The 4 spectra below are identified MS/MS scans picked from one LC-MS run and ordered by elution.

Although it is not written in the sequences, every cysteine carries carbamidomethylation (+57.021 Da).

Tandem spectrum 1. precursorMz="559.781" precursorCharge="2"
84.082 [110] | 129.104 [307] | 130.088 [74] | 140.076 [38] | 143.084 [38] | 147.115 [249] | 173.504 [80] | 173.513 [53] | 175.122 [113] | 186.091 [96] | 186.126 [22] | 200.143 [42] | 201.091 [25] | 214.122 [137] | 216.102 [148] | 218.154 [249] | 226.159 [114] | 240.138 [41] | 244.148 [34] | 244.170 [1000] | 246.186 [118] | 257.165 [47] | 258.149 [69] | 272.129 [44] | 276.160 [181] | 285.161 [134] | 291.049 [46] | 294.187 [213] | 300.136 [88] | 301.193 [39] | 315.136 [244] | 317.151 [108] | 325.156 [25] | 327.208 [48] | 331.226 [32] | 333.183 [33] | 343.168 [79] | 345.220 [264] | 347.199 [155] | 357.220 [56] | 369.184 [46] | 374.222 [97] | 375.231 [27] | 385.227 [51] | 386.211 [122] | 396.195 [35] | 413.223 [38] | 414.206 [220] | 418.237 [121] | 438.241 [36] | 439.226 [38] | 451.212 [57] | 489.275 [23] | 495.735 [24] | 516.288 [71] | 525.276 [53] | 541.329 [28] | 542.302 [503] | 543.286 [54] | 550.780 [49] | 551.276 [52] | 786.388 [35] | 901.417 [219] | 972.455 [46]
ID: KRNEEEDAK (highly likely, 90%)
Matched intensity: 22%
Bonds covered: 4 of 8
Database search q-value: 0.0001
Residues the ladder does not order: R2-E6
Fragment annotation:
84.082 → immonium K-NH3
129.104 → y1-H2O
130.088 → y1-NH3
147.115 → y1
200.143 → y2-H2O
218.154 → y2
333.183 → y3
451.212 → b7^2
495.735 → y8^2
550.780 → prec-H2O^2
551.276 → prec-NH3^2
786.388 → b6
901.417 → b7
972.455 → b8

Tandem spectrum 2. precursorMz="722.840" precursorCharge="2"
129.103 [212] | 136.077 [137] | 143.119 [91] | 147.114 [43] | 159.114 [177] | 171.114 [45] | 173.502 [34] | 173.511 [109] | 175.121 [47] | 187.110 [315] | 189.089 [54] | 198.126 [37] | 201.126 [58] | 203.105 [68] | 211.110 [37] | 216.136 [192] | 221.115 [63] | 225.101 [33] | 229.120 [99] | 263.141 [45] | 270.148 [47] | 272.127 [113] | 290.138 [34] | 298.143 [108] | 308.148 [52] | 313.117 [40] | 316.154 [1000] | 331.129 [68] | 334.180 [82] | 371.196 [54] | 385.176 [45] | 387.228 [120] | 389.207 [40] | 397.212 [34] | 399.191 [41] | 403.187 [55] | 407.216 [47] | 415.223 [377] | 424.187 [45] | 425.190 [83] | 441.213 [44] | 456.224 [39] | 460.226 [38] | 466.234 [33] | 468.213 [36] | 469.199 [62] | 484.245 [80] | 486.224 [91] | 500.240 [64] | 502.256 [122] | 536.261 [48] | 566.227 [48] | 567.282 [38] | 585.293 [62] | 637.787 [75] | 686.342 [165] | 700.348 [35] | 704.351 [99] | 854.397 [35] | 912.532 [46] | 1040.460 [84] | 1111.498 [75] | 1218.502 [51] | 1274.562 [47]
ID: AVYAGENFHHGDK (highly likely, 90%)
Matched intensity: 18%
Bonds covered: 6 of 12
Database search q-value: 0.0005
Residues the ladder does not order: A1-V2, G5-E6, N7-H9, H10-D12
Fragment annotation:
129.103 → y1-H2O
136.077 → immonium Y
143.119 → a2
147.114 → y1
171.114 → b2
334.180 → b3
456.224 → y4
486.224 → b9-H2O^2
637.787 → y11^2
854.397 → y7
1040.460 → y9
1111.498 → y10
1274.562 → y11

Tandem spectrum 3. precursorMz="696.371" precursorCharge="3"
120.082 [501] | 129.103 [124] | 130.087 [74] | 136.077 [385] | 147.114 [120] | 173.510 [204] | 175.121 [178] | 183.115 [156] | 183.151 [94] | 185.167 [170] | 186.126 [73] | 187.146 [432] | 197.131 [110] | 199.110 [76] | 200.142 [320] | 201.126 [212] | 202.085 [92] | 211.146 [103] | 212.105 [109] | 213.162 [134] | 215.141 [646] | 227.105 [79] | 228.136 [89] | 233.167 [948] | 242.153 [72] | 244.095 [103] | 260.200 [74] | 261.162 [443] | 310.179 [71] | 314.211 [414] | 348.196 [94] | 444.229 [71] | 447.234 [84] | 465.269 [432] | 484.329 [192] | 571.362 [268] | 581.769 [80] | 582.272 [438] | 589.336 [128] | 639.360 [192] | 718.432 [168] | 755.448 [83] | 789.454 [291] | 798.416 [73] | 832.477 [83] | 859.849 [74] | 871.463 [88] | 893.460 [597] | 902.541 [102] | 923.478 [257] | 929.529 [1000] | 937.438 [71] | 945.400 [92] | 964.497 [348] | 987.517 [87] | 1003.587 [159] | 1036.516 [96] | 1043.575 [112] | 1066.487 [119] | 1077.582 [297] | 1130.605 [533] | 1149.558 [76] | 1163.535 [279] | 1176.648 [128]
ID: IQEYIDRGEEVPQELIR (highly likely, 90%)
Matched intensity: 8%
Bonds covered: 4 of 16
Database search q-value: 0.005
Residues the ladder does not order: E3-V11, P12-I16
Fragment annotation:
136.077 → immonium Y
175.121 → y1
242.153 → b2
755.448 → y6
923.478 → y15^2
987.517 → y16^2
Likely co-fragmented peptide: TLVIAPYFTTHK (2+, m/z 695.90): y1 147.114, b2 215.141, b3 314.211, y7 893.460, y8 964.497, y9 1077.582, y10 1176.648

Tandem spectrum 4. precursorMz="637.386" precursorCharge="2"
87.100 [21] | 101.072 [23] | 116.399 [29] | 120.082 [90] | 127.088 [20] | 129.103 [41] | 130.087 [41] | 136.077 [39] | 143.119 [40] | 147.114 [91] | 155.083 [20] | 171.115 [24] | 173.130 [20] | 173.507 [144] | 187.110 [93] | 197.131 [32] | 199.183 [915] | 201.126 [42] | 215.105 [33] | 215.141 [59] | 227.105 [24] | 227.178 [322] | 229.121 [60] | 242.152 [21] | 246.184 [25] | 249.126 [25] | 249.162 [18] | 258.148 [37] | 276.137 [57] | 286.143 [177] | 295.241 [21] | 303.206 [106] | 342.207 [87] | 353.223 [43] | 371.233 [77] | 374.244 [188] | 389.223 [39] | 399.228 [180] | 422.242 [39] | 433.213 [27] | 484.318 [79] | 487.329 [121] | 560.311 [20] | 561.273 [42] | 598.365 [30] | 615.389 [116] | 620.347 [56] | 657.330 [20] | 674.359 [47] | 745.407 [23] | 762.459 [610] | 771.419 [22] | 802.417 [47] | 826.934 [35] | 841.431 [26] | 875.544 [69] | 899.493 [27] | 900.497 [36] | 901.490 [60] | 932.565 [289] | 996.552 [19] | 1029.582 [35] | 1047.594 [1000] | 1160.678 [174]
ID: ILDGIFQIAGVK (almost certain, 99%)
Matched intensity: 80%
Bonds covered: 11 of 11
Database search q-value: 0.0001
Residues the ladder does not order: none
Fragment annotation:
101.072 → immonium Q
120.082 → immonium F
129.103 → y1-H2O
130.087 → y1-NH3
143.119 → internal GI-CO
147.114 → y1
171.115 → internal GI
199.183 → a2
201.126 → internal LD-CO
227.178 → b2
229.121 → internal LD
242.152 → internal QI
246.184 → y2
276.137 → internal FQ
286.143 → internal LDG
303.206 → y3
342.207 → b3
371.233 → a4
374.244 → y4
389.223 → internal IFQ
399.228 → b4
433.213 → internal DGIF
487.329 → y5
598.365 → y6-NH3
615.389 → y6
762.459 → y7
875.544 → y8
932.565 → y9
1029.582 → y10-H2O
1047.594 → y10
1160.678 → y11

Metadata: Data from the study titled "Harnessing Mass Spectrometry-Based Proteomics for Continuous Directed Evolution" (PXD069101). Sample: Saccharomyces cerevisiae. Yeast OrthoRep populations carrying the Arabidopsis methionine synthases AtMS1 or AtMS2 were continuously evolved under rising selenomethionine in methionine-free medium. Label-free untargeted proteomics compared evolved with unevolved (starter) populations of each enzyme to assess target enzyme abundance and host methionine metabolic adaptation. Peptides were produced with trypsin as the protease. Fragment ions were generated by HCD.